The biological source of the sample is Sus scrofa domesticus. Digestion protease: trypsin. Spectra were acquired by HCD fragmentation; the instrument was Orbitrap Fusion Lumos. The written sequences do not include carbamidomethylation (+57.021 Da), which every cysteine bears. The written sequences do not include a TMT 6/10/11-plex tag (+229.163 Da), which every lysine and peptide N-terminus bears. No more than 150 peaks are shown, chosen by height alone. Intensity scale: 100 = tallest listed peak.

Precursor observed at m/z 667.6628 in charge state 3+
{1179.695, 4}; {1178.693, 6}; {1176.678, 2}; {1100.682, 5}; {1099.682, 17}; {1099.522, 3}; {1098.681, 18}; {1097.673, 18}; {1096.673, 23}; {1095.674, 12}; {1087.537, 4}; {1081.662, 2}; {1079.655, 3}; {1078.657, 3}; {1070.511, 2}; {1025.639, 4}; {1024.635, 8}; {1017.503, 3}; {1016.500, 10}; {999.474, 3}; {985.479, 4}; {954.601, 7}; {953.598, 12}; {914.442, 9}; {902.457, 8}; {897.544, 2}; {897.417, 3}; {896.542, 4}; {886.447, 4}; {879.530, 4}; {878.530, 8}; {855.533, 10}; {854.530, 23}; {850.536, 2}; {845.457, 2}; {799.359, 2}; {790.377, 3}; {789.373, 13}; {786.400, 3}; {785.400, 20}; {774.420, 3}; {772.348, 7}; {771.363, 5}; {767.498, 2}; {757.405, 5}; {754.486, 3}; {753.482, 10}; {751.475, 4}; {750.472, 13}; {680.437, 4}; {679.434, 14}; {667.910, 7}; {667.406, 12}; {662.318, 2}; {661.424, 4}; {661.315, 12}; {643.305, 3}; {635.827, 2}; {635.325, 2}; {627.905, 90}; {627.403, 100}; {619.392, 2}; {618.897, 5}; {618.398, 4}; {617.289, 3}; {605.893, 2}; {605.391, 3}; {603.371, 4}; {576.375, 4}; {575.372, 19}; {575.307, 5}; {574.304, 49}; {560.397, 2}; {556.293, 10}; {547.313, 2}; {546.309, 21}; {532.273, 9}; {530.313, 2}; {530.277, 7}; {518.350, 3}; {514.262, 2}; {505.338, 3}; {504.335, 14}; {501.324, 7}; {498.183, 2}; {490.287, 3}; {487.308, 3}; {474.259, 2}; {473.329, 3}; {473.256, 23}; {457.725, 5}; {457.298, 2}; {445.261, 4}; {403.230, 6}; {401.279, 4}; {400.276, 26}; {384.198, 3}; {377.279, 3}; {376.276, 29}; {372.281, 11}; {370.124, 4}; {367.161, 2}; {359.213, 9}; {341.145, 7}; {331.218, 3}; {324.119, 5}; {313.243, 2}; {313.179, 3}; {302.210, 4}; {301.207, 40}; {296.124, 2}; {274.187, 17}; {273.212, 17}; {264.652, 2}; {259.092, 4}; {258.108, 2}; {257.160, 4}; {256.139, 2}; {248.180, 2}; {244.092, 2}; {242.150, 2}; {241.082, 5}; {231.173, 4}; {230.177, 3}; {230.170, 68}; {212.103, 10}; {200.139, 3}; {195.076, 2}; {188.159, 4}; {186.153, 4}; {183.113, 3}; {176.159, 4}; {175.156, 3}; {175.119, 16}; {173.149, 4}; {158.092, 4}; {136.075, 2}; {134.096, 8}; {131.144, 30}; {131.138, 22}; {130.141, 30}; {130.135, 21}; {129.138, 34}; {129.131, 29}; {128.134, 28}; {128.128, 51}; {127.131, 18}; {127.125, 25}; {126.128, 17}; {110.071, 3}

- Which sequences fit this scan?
  ENTPNEANLQEEEVR - 99%

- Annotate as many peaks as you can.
  126.128 = reporter; 127.125 = reporter; 127.131 = reporter; 128.128 = reporter; 128.134 = reporter; 129.131 = reporter; 129.138 = reporter; 130.135 = reporter; 130.141 = reporter; 131.138 = reporter; 131.144 = reporter; 158.092 = y1-NH3; 175.119 = y1; 230.170 = cleaved tag; 231.173 = cleaved tag isotope; 257.160 = y2-NH3; 274.187 = y2; 331.218 = a1; 341.145 = int(PNE); 359.213 = b1; 403.230 = y3; 445.261 = a2; 473.256 = b2; 474.259 = b2 isotope; 514.262 = y4-H2O; 532.273 = y4; 546.309 = a3; 547.313 = a3 isotope; 556.293 = b3-H2O; 574.304 = b3; 575.307 = b3 isotope; 643.305 = y5-H2O; 661.315 = y5; 662.318 = y5 isotope; 757.405 = a5; 771.363 = y6-H2O; 772.348 = y6-NH3; 785.400 = b5; 786.400 = b5 isotope; 789.373 = y6; 790.377 = y6 isotope; 886.447 = a6; 897.417 = b6-NH3; 902.457 = y7; 914.442 = b6; 985.479 = b7; 999.474 = y8-NH3; 1016.500 = y8; 1017.503 = y8 isotope; 1070.511 = y9-NH3; 1087.537 = y9; 1099.522 = b8

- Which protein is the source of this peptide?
  RNA-binding protein with multiple splicing isoform X3 (A0A480HZ78), residues 10 to 24 (other genes whose proteins hold it: 4).

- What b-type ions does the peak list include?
  b1, b2, b3, b5, b6, b7 and b8.